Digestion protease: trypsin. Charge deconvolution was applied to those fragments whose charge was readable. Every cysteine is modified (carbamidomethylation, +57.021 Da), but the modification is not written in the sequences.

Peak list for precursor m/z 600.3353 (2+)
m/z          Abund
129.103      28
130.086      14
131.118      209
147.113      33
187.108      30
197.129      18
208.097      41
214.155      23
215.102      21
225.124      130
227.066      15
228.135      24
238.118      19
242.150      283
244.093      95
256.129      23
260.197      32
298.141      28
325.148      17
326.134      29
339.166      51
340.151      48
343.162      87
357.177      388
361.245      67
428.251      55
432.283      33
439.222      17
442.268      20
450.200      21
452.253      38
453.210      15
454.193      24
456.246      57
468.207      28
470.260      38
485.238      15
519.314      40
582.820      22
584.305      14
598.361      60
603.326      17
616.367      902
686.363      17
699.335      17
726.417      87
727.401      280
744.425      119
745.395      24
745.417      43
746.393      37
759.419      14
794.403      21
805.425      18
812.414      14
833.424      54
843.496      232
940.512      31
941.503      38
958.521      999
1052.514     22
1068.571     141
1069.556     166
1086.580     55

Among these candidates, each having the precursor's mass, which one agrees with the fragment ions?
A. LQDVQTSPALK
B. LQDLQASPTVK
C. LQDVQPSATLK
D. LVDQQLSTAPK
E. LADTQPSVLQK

LQDVQPSATLK, labeled C.

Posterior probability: 0.99
Ion assignments:
* 147.113 = y1
* 260.197 = y2
* 361.245 = y3
* 432.283 = y4
* 519.314 = y5
* 616.367 = y6
* 744.425 = y7
* 843.496 = y8
* 958.521 = y9
* 1086.580 = y10
* 242.150 = b2
* 357.177 = b3
* 456.246 = b4
* 584.305 = b5
* 129.103 = y1-H2O
* 130.086 = y1-NH3
* 598.361 = y6-H2O
* 726.417 = y7-H2O
* 727.401 = y7-NH3
* 940.512 = y9-H2O
* 941.503 = y9-NH3
* 1068.571 = y10-H2O
* 1069.556 = y10-NH3
* 225.124 = b2-NH3
* 339.166 = b3-H2O
* 340.151 = b3-NH3
* 439.222 = b4-NH3
* 214.155 = a2
* 428.251 = a4
* 187.108 = internal-DV-CO
* 215.102 = internal-DV
* 228.135 = internal-VQ
* 238.118 = internal-PSA-H2O
* 244.093 = internal-QD
* 256.129 = internal-PSA
* 343.162 = internal-QDV
* 470.260 = internal-PSATL